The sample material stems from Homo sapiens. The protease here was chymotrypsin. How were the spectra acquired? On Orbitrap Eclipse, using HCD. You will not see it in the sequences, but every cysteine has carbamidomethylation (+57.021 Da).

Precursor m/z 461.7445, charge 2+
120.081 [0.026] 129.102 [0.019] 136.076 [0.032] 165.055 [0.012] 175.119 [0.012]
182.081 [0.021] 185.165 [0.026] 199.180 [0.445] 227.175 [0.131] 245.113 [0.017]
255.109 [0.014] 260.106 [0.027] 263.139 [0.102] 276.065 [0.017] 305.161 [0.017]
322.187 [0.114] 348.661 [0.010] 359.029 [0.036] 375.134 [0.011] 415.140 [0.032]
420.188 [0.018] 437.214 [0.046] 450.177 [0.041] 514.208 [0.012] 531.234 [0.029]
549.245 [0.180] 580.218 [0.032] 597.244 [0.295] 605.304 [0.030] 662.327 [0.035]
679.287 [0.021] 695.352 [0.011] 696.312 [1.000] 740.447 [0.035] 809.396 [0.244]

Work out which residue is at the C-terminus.
F (phenylalanine).

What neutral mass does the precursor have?
921.474 Da = 2 × (m/z − 1.00728).

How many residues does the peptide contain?
Peptide length = 7 residues.

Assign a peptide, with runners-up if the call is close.
IIVCDRF
Match probability: 0.99
Competing matches: none in contention

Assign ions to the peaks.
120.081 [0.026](F immonium) 129.102 [0.019](unassigned) 136.076 [0.032](unassigned) 165.055 [0.012](unassigned) 175.119 [0.012](unassigned)
182.081 [0.021](unassigned) 185.165 [0.026](unassigned) 199.180 [0.445](a2) 227.175 [0.131](b2) 245.113 [0.017](unassigned)
255.109 [0.014](unassigned) 260.106 [0.027](internal-VC) 263.139 [0.102](unassigned) 276.065 [0.017](internal-CD) 305.161 [0.017](y2-NH3)
322.187 [0.114](y2) 348.661 [0.010](y5++) 359.029 [0.036](unassigned) 375.134 [0.011](internal-VCD) 415.140 [0.032](unassigned)
420.188 [0.018](y3-NH3) 437.214 [0.046](y3) 450.177 [0.041](unassigned) 514.208 [0.012](unassigned) 531.234 [0.029](internal-VCDR)
549.245 [0.180](unassigned) 580.218 [0.032](y4-NH3) 597.244 [0.295](y4) 605.304 [0.030](unassigned) 662.327 [0.035](unassigned)
679.287 [0.021](y5-NH3) 695.352 [0.011](unassigned) 696.312 [1.000](y5) 740.447 [0.035](unassigned) 809.396 [0.244](y6)